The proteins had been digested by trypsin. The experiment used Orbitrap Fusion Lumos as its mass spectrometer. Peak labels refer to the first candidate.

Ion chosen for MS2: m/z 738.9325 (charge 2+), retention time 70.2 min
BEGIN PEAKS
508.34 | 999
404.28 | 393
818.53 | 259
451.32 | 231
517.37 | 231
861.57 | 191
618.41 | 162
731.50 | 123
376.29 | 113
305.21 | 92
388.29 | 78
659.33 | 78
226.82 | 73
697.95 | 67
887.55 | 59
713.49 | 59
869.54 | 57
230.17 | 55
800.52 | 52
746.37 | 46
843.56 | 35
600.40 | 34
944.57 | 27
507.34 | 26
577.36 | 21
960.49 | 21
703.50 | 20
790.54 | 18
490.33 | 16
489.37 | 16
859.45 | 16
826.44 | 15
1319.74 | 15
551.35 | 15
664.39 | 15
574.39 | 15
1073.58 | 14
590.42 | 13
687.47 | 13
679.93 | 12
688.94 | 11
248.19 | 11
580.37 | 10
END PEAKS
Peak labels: y1 (451.32), y2 (508.34), y3 (659.33), y4 (746.37), y5 (859.45), y6 (960.49), y7 (1073.58), b1 (404.28), b2 (517.37), b3 (618.41), b4 (731.50), b5 (818.53), y2-18 (490.33), b3-18 (600.40), b4-18 (713.49), b5-18 (800.52), a1 (376.29), a2 (489.37), a3 (590.42), a4 (703.50), a5 (790.54), tag ion (305.21)
Proposed sequence: [TMTpro]-VLTLSC[Trioxidation]GK[TMTpro]
Assignment confidence: probable, 90%
PTMs: a TMTpro tag on the N-terminus, trioxidation on C6 and a TMTpro tag on K8 | Elemental formula: C51[13C]14H115N11[15N]4O20S | Precursor mass error: -0.7 ppm | Share of listed intensity explained: 79% | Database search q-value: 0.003 | Protein match: Uncharacterized protein (Bd3730, Q6MH33) | Protein positions: 111-118 | Order taken from the database: none